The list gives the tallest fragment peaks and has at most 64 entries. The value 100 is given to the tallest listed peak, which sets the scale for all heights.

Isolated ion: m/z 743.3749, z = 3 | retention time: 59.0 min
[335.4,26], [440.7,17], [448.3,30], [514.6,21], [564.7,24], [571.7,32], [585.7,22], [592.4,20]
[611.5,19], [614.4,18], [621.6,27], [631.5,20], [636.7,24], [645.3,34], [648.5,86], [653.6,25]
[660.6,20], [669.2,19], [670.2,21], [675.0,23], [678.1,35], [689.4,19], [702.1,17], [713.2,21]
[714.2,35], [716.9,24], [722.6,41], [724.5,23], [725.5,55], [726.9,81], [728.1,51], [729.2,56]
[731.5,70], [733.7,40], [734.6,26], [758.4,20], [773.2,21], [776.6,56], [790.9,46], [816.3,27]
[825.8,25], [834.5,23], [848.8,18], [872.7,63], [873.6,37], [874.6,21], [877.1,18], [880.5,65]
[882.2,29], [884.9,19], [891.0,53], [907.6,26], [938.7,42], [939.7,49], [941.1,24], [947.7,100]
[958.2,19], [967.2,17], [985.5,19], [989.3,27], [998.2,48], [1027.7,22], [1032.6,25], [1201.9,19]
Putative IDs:
#1 TTRMNYLFDFYQSLLTSK, 99%
PTMs: none | Elemental formula: C102H154N24O30S | Calculated mass: 2227.0983 Da | Error: +2.0 ppm | Matched intensity: 49% | Bonds covered: 11 of 17 | Protein's organism: Bacillus subtilis | Stretches of unproven order: T1-Y6, S17-K18
Peak assignments:
335.4	y3
448.3	y4
514.6	b8++
571.7	b9++
631.5	y6-NH3
645.3	b10++
648.5	y6
675.0	y11++
726.9	b11++
731.5	y12++
776.6	y7
790.9	b12++
834.5	b13++
880.5	b7
882.2	b14-H2O++
891.0	b14++
938.7	b15-H2O++
939.7	y8
947.7	b15++
989.3	b16-H2O++
998.2	b16++
1027.7	b8
1032.6	b17-H2O++
1201.9	y10

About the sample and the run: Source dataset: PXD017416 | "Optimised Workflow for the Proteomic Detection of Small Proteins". organism=Bacillus subtilis subsp. subtilis str. 168. Conditions of this sample: strain: 168 trp+; material: cells (intracellular proteins); extract: Lys-C digest; method: LTQ Orbitrap Elite, CID. Fragmentation: CID. Fragment tolerance: 0.5 m/z.